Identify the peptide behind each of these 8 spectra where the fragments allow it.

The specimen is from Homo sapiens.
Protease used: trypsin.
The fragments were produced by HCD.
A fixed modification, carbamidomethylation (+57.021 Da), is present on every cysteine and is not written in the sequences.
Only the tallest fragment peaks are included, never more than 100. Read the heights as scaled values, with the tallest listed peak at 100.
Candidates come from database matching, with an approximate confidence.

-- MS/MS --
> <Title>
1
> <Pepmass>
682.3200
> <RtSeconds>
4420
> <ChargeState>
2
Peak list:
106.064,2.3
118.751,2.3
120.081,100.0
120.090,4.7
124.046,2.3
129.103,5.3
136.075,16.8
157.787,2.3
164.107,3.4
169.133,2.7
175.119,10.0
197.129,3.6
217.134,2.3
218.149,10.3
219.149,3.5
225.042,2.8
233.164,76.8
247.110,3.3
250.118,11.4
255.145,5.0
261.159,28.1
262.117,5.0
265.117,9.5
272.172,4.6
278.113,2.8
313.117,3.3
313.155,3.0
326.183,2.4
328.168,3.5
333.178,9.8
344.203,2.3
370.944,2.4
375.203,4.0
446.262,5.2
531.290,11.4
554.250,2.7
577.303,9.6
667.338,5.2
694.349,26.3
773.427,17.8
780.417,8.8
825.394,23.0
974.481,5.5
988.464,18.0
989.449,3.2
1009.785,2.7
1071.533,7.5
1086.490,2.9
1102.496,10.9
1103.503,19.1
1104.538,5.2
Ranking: {"LFN(deam)YMYSTAPR": "90%", "LFNYMYSTAPR as its M+1 isotope": "10%"}
The extra dalton could be deamidation or an isotope peak.
Modified residues: deamidation on N3 | Theoretical neutral mass: 1362.6278 Da | Intensity explained: 64% | Residues whose order the peaks leave open: L1-F2, S7-A9
Marked peaks for the first candidate: 120.081: Imm-F, 233.164: a2, 261.159: b2, 694.349: y6, 825.394: y7, 1103.503: y9, 988.464: y8, 136.075: Imm-Y, 531.290: y5, 175.119: y1, 255.145: y2-17, 272.172: y2, 326.183: y3-17

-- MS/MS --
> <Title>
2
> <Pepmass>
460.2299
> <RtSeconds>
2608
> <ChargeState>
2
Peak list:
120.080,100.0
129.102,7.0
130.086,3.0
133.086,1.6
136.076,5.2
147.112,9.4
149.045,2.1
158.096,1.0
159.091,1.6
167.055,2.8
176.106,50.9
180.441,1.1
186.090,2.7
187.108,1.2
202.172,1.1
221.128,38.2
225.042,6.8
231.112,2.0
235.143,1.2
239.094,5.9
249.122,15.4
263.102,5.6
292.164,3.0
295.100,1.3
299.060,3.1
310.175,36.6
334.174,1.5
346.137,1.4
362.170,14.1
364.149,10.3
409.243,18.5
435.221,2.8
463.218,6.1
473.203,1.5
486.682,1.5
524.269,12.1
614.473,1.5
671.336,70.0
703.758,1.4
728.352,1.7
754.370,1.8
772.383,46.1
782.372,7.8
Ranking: {"FTFDVYK": "99%"}
Modified residues: none | Theoretical neutral mass: 918.4487 Da | Intensity explained: 80% | Protein match: Lipid transferase CIDEB (CIDEB, Q9UHD4) | Location: 134-140 | Residues whose order the peaks leave open: none
Marked peaks: 120.080: Imm-F, 671.336: y5, 772.383: y6, 221.128: a2, 310.175: y2, 409.243: y3, 249.122: b2, 362.170: FDV internal, 524.269: y4, 364.149: TFD internal, 147.112: y1, 129.102: y1-18, 463.218: TFDV internal, 263.102: FD internal, 136.076: Imm-Y, 292.164: y2-18, 130.086: y1-17, 231.112: b2-18, 754.370: y6-18, 346.137: TFD-18 internal

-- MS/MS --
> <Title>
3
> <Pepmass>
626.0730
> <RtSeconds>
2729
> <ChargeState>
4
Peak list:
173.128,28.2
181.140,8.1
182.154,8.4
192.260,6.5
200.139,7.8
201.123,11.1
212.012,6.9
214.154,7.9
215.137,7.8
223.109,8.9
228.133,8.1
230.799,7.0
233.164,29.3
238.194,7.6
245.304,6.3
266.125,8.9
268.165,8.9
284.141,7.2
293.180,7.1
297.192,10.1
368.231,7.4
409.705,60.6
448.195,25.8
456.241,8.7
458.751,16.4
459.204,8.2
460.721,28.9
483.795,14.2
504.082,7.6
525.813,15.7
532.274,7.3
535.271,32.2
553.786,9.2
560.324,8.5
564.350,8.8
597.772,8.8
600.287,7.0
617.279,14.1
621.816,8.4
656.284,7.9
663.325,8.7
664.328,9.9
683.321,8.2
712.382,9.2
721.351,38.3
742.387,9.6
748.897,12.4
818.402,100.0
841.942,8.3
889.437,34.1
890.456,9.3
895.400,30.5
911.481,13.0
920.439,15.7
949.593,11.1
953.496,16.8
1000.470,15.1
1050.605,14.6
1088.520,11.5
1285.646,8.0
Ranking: {"LFHQHQEPAKPAVQAPWSTAEK as its M+1 isotope": "85%"}
Modified residues: none | Theoretical neutral mass: 2499.2659 Da | Intensity explained: 53% | Protein match: Intersectin-1 (ITSN1, Q15811) | Location: 708-729 | Residues whose order the peaks leave open: L1-H5, Q6-E7, P8-A9, K10-V13, S18-K22
Marked peaks: 818.402: y7, 409.705: y7^2, 721.351: y6, 889.437: y8, 535.271: y5, 233.164: a2, 460.721: b7^2, 920.439: b7, 1000.470: b8-17, 1088.520: b9, 297.192: PAK internal, 664.328: b5 isotope, 742.387: b13^2, 890.456: b16^2, 268.165: PAV internal, 266.125: HQ internal, 564.350: PAKPAV internal, 663.325: b5, 841.942: b15^2, 228.133: VQ internal, 200.139: AK internal, 368.231: AKPA internal

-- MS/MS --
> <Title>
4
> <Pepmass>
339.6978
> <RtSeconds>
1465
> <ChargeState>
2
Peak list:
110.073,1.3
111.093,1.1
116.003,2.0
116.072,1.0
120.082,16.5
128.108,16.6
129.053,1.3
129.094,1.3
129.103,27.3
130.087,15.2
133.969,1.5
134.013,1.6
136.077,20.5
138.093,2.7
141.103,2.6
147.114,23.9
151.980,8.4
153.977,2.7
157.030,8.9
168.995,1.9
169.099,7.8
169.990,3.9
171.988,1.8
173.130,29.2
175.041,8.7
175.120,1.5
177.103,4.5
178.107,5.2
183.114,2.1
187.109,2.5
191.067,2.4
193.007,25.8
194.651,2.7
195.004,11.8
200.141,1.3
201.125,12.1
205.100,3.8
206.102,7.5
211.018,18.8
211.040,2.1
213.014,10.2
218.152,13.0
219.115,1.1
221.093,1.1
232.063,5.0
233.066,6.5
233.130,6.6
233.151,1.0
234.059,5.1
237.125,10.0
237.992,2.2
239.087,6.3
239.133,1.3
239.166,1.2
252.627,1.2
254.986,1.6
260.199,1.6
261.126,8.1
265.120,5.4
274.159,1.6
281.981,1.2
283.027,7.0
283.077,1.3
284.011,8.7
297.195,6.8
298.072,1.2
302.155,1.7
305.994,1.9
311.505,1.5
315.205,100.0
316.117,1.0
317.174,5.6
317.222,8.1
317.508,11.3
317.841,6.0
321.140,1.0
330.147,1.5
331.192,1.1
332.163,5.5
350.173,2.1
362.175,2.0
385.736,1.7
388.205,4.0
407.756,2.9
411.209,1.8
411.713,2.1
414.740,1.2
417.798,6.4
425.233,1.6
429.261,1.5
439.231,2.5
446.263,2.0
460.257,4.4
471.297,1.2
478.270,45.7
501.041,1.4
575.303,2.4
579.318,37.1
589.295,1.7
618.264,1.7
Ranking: {"VTYPAK": "98%"}
Modified residues: none | Theoretical neutral mass: 677.3748 Da | Intensity explained: 55% | Protein match: Dolichyl-diphosphooligosaccharide--protein glycosyltransferase subunit 2 (RPN2, P04844) | Location: 396-401 | Residues whose order the peaks leave open: none
Marked peaks: 315.205: y3, 478.270: y4, 579.318: y5, 173.130: a2, 129.103: y1-18, 147.114: y1, 136.077: Imm-Y, 130.087: y1-17, 218.152: y2, 201.125: b2, 237.125: TY-28 internal, 261.126: YP internal, 169.099: PA internal, 297.195: y3-18, 233.130: YP-28 internal, 332.163: YPA internal, 265.120: TY internal, 460.257: y4-18, 141.103: PA-28 internal, 183.114: b2-18, 362.175: TYP internal, 200.141: y2-18

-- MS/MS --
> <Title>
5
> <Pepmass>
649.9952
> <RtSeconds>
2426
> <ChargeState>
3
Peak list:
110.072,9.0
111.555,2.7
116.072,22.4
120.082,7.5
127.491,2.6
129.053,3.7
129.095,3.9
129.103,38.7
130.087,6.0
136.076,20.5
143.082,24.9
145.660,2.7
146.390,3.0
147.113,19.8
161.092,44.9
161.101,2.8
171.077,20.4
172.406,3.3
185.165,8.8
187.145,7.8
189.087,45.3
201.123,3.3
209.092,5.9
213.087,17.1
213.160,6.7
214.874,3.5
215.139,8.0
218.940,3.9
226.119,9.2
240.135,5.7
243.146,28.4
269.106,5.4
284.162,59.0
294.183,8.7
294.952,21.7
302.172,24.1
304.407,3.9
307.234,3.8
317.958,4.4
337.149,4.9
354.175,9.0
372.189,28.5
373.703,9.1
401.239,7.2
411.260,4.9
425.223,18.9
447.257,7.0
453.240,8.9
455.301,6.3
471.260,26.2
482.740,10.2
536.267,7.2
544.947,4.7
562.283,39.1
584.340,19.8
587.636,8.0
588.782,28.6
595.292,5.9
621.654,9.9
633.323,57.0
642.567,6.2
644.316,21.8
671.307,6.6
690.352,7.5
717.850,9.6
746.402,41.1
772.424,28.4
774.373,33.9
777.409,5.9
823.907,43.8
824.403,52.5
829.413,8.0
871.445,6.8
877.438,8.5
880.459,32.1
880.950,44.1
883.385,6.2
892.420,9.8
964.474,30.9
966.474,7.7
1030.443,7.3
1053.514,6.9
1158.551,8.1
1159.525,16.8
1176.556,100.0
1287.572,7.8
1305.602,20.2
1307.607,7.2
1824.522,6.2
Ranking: {"STLVNKEPDSMLAHMFK": "99%"}
Modified residues: none | Theoretical neutral mass: 1946.9594 Da | Intensity explained: 75% | Protein match: BTB/POZ domain-containing protein KCTD9 (KCTD9, Q7L273) | Location: 105-121 | Residues whose order the peaks leave open: S1-T2, N5-K6, P8-D9
Marked peaks: 1176.556: y10, 284.162: b3-18, 633.323: y5, 824.403: y14^2 isotope, 189.087: b2, 161.092: a2, 823.907: y14^2, 746.402: y6, 562.283: y4, 129.103: y1-18, 774.373: y13^2, 880.459: y15^2, 964.474: y8, 588.782: y10^2, 372.189: NKE internal, 772.424: b7, 243.146: NK internal, 471.260: VNKE internal, 302.172: b3, 644.316: prec-17^3, 171.077: b2-18, 1305.602: y11, 147.113: y1, 425.223: y3, 213.087: PD internal, 1159.525: y10-17, 482.740: y8^2, 892.420: b16-18^2, 373.703: y6^2, 354.175: NKE-18 internal, 110.072: Imm-H, 185.165: LV-28 internal, 294.183: y2, 877.438: y7, 1158.551: y10-18, 215.139: TL internal, 1287.572: y11-18, 187.145: TL-28 internal, 120.082: Imm-F, 401.239: b4, 536.267: b10^2, 1053.514: b10-18, 871.445: y15-18^2, 213.160: LV internal, 455.301: LVNK internal, 130.087: y1-17, 269.106: HM internal

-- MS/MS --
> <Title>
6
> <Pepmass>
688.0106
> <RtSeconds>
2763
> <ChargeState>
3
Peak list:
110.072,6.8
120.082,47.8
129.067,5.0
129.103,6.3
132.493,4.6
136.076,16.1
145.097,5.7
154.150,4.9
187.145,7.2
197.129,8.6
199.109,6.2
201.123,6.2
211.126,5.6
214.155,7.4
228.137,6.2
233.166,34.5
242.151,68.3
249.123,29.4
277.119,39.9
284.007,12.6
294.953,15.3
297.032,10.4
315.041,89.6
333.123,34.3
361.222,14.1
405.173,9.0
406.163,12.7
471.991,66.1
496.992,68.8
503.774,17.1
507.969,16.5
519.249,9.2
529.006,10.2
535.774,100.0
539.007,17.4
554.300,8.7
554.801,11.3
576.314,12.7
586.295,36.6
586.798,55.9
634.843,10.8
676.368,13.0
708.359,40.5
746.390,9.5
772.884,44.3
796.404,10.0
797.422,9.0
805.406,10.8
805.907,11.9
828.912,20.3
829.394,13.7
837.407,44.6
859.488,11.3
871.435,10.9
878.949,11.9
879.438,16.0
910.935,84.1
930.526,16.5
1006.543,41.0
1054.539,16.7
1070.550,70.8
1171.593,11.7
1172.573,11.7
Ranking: {"GAIFEEMLTPLHM(ox)SQSVR": "99%"}
Modified residues: oxidation on M13 | Theoretical neutral mass: 2061.0023 Da | Intensity explained: 55% | Protein match: BTB/POZ domain-containing protein KCTD9 (KCTD9, Q7L273) | Location: 372-389 | Residues whose order the peaks leave open: G1-A2, M7-L8, P10-M13, S14-Q15, S16-R18
Marked peaks: 535.774: y9^2, 910.935: y15^2, 1070.550: y9, 242.151: b3, 120.082: Imm-F, 837.407: y14^2, 772.884: y13^2, 1006.543: y9-64, 708.359: y12^2, 277.119: FE internal, 586.295: y10^2, 249.123: FE-28 internal, 503.774: y9-64^2, 361.222: y3, 676.368: y12-64^2, 406.163: FEE internal, 576.314: y5, 805.907: y14-64^2 isotope, 1171.593: y10, 554.801: y10-64^2 isotope, 805.406: y14-64^2, 796.404: y7-64, 519.249: IFEE internal, 554.300: y10-64^2, 214.155: a3, 110.072: Imm-H, 199.109: TP internal, 129.067: b2

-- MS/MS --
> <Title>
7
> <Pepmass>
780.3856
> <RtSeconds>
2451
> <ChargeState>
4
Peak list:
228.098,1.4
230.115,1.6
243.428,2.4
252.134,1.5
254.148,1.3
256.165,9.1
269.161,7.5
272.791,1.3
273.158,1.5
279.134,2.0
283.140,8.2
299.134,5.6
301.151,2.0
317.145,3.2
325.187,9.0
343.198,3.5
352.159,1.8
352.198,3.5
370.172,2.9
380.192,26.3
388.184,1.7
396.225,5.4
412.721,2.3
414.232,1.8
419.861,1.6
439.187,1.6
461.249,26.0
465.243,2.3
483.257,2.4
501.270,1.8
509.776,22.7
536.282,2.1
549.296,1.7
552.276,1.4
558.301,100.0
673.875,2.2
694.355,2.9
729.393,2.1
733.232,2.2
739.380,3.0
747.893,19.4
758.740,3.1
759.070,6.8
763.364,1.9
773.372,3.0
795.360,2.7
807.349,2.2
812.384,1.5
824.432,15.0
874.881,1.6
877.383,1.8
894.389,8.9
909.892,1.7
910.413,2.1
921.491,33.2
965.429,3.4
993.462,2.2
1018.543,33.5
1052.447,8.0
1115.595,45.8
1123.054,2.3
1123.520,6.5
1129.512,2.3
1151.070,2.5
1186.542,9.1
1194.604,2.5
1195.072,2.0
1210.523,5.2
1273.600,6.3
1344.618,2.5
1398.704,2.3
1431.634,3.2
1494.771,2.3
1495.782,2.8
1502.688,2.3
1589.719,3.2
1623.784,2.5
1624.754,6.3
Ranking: {"AIASASASASGPCVHQQPPGQPPPPQLSSHR as its M+1 isotope": "70%", "AIASASASASGPCVHQQ(deam)PPGQPPPPQLSSHR": "10%", "AIASASASASGPCVHQ(deam)QPPGQPPPPQLSSHR": "10%"}
Protein match: UDP-galactose translocator (SLC35A2, P78381) | Location: 347-377
Marked peaks for the first candidate: 558.301: y10^2, 1115.595: y10, 1018.543: y9, 921.491: y8, 380.192: QPPG internal, 461.249: y8^2, 509.776: y9^2, 747.893: y14^2, 824.432: y7, 256.165: b3, 325.187: b4-18, 283.140: PGQ internal, 396.225: b5-18, 343.198: b4, 317.145: ASAS internal, 739.380: y14-17^2, 1495.782: y14 isotope, 1151.070: y21^2, 483.257: b6-18, 1494.771: y14, 412.721: y7^2, 993.462: b21-17^2, 414.232: b5, 501.270: b6, 549.296: y10-18^2, 230.115: ASA internal, 812.384: b17^2, 252.134: PPG internal

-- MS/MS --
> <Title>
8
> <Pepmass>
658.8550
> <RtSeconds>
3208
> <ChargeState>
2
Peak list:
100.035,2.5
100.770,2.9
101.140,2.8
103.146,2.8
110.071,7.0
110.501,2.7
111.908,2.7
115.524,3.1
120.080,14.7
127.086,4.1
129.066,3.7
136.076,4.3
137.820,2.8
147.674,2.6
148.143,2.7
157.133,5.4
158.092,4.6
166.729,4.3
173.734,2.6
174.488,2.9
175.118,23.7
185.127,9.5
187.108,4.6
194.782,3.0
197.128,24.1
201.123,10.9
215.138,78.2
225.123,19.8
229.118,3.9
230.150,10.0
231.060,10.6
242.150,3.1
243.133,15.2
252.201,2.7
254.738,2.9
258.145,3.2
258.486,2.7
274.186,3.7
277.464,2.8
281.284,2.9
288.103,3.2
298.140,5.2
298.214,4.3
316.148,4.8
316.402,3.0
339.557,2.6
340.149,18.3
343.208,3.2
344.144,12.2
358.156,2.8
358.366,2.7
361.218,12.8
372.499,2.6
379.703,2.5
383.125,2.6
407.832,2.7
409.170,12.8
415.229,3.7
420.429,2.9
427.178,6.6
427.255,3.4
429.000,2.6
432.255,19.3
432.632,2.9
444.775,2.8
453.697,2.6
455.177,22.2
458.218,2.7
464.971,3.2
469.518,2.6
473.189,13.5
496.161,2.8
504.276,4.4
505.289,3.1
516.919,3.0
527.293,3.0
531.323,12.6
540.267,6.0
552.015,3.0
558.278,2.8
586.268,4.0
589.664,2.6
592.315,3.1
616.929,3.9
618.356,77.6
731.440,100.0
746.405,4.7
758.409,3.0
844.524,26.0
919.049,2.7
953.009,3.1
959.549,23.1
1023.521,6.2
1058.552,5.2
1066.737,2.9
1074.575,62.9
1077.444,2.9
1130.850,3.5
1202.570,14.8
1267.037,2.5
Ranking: {"Q(deam)IDDILSVASVR": "99%"}
Modified residues: deamidation on Q1 | Theoretical neutral mass: 1315.6983 Da | Intensity explained: 66% | Protein match: Aldo-keto reductase family 1 member A1 (AKR1A1, P14550) | Location: 168-179 | Residues whose order the peaks leave open: Q1-I2
Marked peaks: 731.440: y7, 215.138: a2, 618.356: y6, 1074.575: y10, 844.524: y8, 175.118: y1, 959.549: y9, 455.177: b4-18, 225.123: b2-18, 432.255: y4, 340.149: b3-18, 243.133: b2, 473.189: b4, 361.218: y3, 531.323: y5, 344.144: IDD internal, 201.123: LS internal, 231.060: DD internal, 158.092: y1-17, 187.108: SV internal, 586.268: b5, 229.118: ID internal, 415.229: y4-17, 274.186: y2, 343.208: y3-18, 258.145: SVA internal, 358.156: b3, 558.278: a5